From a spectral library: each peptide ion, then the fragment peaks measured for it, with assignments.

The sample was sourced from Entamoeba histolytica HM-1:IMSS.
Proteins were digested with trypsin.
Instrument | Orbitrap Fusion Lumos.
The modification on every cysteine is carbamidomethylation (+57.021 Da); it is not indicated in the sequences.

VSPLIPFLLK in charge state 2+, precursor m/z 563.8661
120.081   20 (Imm-F), 123.041   26, 129.102   19 (y1-18), 130.086   8 (y1-17)
136.076   7, 137.058   13, 147.113   13 (y1), 159.112   25 (a2)
173.128   45, 175.119   13, 179.106   7, 181.084   13
183.149   49, 185.092   7, 187.108   15 (b2), 195.099   6
197.079   22, 201.124   16, 209.079   17, 211.094   16
211.144   64, 237.110   6, 244.214   9, 245.129   11
255.121   21, 260.198   10 (y2), 266.150   6 (b3-18), 267.121   6
269.136   11, 271.115   10, 283.116   13, 298.177   13 (internal SPL)
315.167   11, 324.229   13 (internal PLI), 329.157   11, 355.172   5
357.154   7, 358.213   24 (internal IPF), 359.028   7, 371.171   6
373.281   8 (y3), 386.202   8, 401.289   12, 415.191   8
431.190   8, 470.815   46 (y8^2+), 471.294   6 (internal LIPF), 472.302   7
475.004   9, 489.232   6, 500.283   15, 502.888   17
514.375   7, 568.353   6 (internal PLIPF), 584.381   6, 617.402   100 (y5)
627.455   32, 639.489   6, 730.485   56 (y6), 740.538   16
811.570   11, 843.569   25 (y7), 925.621   29, 940.622   23 (y8)
Probability correct: 0.99

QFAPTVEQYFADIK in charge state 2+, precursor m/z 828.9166
159.113   85, 171.113   26 (internal PT-28), 173.128   12 (internal TV-28), 175.119   10
181.097   29 (internal PT-18), 187.108   44, 199.108   35 (internal PT), 201.124   22 (internal TV)
227.103   18, 229.118   15 (internal VE), 230.129   32, 231.113   51
242.150   10, 244.213   64, 248.139   73 (a2), 258.124   36 (b2-18)
259.108   34 (b2-17), 260.197   68 (y2), 270.145   18 (internal APT), 276.134   66 (b2)
280.166   14, 300.203   25, 329.161   39 (b3-18), 330.144   34 (b3-17)
334.140   10 (internal FAD), 340.162   19, 347.172   79 (b3), 357.177   13 (internal VEQ)
375.225   14 (y3), 397.173   12, 423.234   10, 427.220   18 (internal PTVE)
446.262   17 (y4), 453.246   13, 510.232   12 (internal QYFA), 555.277   18 (internal PTVEQ)
593.330   26 (y5), 594.171   9, 655.835   26 (y11^2+), 712.435   65
718.340   13 (internal PTVEQY), 756.391   28 (y6), 819.911   14 (parent-18^2+), 820.411   19 (parent-17^2+)
867.421   12 (y7-17), 884.448   21 (y7), 892.495   10, 893.495   12
928.514   11, 929.513   11, 993.547   10, 1013.493   46 (y8)
1047.577   13, 1051.471   33, 1064.572   16, 1065.579   16
1112.562   28 (y9), 1122.511   10, 1177.664   12, 1178.662   15
1213.609   27 (y10), 1310.662   100 (y11), 1379.625   14 (b12-18), 1381.699   35 (y12)
Probability correct: 0.99

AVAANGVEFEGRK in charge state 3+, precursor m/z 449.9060
143.082   10 (internal AA), 143.118   100 (a2), 147.113   9 (y1), 157.134   4
158.093   4 (internal AN-28), 171.113   30 (b2), 172.072   10 (internal NG), 175.119   10
183.149   7, 186.088   5 (internal AN), 197.129   3, 201.123   4
211.144   3, 221.144   7, 226.119   4, 232.140   9
235.144   10, 242.150   5 (b3), 243.110   6 (internal ANG), 244.213   26
257.125   3 (internal AAN), 263.140   3, 265.119   3, 271.104   3
271.140   6 (internal NGV), 272.172   30, 278.184   6, 289.162   6
296.172   3, 297.155   6, 300.203   15, 314.146   9 (internal AANG)
314.219   7, 348.724   11, 360.235   11 (y3), 363.024   3
368.193   8, 384.242   3, 385.219   7, 397.293   16
402.246   5, 418.205   6, 461.244   9 (y8^2+), 486.304   11
489.277   8 (y4), 500.747   3, 509.754   5 (y9-17^2+), 518.264   10 (y9^2+)
553.784   7 (y10^2+), 580.790   4 (y11-17^2+), 581.264   9, 588.354   5
589.302   13 (y11^2+), 632.299   3, 636.347   22 (y5), 637.294   15
652.304   18, 747.380   7 (y6-18), 748.372   3, 765.388   54 (y6)
800.355   4, 864.456   10 (y7), 921.477   16 (y8), 1035.520   9 (y9)
Probability correct: 0.99

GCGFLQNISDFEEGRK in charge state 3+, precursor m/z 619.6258
177.102   13 (internal GF-28), 183.149   27, 184.006   7, 184.072   29
190.064   18 (a2), 200.140   10, 201.033   23, 205.097   16 (internal GF)
211.144   6, 218.060   33 (b2), 233.165   7, 242.150   18 (internal LQ)
243.109   10 (internal QN), 244.213   6, 266.162   8, 270.181   8
275.081   18 (b3), 284.172   23, 311.171   5, 318.181   8 (internal GFL)
338.659   8, 339.166   6, 356.193   14 (internal LQN), 360.236   9 (y3)
373.190   10, 383.198   6 (y6^2+), 394.154   10, 429.731   8
484.229   7 (y8^2+), 489.278   14 (y4), 496.325   7, 516.282   6
533.309   9, 549.232   6, 563.229   16, 585.305   7
597.793   7 (y10^2+), 615.293   6, 616.295   7, 625.367   9
652.815   14 (y11-18^2+), 653.310   23 (y11-17^2+), 661.820   11 (y11^2+), 672.314   7
673.313   12, 676.312   40, 718.362   22 (y12^2+), 765.388   29 (y6)
788.430   14, 820.401   21 (y14^2+), 839.351   11, 880.416   24 (y7)
886.445   7, 903.457   20, 949.435   6 (y8-18), 967.448   100 (y8)
974.494   42, 1072.513   7, 1080.532   23 (y9), 1177.544   8 (y10-17)
1184.631   12, 1194.574   36 (y10), 1305.611   9 (y11-17), 1322.633   12 (y11)
Probability correct: 0.99

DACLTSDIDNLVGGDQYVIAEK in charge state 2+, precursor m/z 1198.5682
256.093   19, 258.145   11 (y2-18), 274.123   8 (internal CL), 276.155   8 (y2)
300.206   6, 347.102   58 (b3), 347.193   46 (y3), 347.218   6
369.177   25, 375.170   12 (internal CLT), 417.200   6 (internal LTSD), 455.171   8
460.187   15 (b4), 460.277   49 (y4), 532.225   8, 543.223   13 (b5-18)
559.220   6, 559.343   19 (y5), 561.233   15 (b5), 567.323   7
571.278   6, 577.230   7, 608.241   9, 620.271   12
630.255   6 (b6-18), 722.410   8 (y6), 727.271   9, 733.347   8
745.281   8 (b7-18), 755.272   8, 809.385   7, 833.430   5
840.352   5, 850.467   15 (y7), 858.364   6 (b8-18), 863.395   5
873.382   16, 876.377   8 (b8), 891.389   13, 937.377   10
955.389   18, 955.513   6, 1019.520   38, 1022.524   18 (y9)
1070.409   7, 1070.547   37, 1079.537   92 (y10), 1083.517   29
1116.545   8, 1134.548   100, 1160.586   5 (y11-18), 1178.603   42 (y11)
1181.520   6, 1218.532   18 (b11), 1282.575   6, 1291.685   9 (y12)
1405.735   17 (y13), 1503.693   7, 1520.752   25 (y14), 1633.842   12 (y15)
1748.859   6 (y16), 1835.910   12 (y17), 1836.911   18 (y17 isotope), 1936.950   10 (y18)
Probability correct: 0.99

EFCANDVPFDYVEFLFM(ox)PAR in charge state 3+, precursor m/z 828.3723
173.129   8, 175.119   22 (y1), 185.128   10, 201.124   11
213.159   7, 217.134   10, 229.118   12, 230.077   11
231.113   9, 232.075   7, 233.165   8, 242.150   15
244.214   33, 249.123   19 (a2), 259.542   7, 263.139   15
276.156   7, 277.119   10 (b2), 301.114   10 (internal AND), 326.183   17 (y3-17)
343.208   56 (y3), 360.155   95 (internal PFD), 419.139   24 (b3-18), 426.246   18 (y4-64)
437.148   9 (b3), 461.146   26 (internal CAND), 490.175   10 (b4-18), 490.244   27 (y4)
495.225   21, 523.219   17 (internal PFDY), 573.314   55 (y5-64), 622.289   13 (internal PFDYV)
637.312   63 (y5), 643.305   22, 686.398   37 (y6-64), 689.263   8
719.244   32 (b6-18), 720.231   8 (b6-17), 737.254   15 (b6), 750.395   40 (y6)
751.330   18 (internal PFDYVE), 757.345   24, 800.388   100, 818.310   16 (b7-18)
819.300   20 (b7-17), 833.460   35 (y7-64), 836.322   36 (b7), 874.424   8
876.452   7, 897.464   34 (y7), 905.934   23, 962.507   64 (y8-64)
962.981   31, 998.518   9, 1012.006   16, 1026.506   43 (y8)
1060.487   10, 1061.578   15 (y9-64), 1068.554   10, 1104.580   9
1125.569   10 (y9), 1315.749   12, 1583.795   11 (y13-64), 1906.333   7
Probability correct: 0.99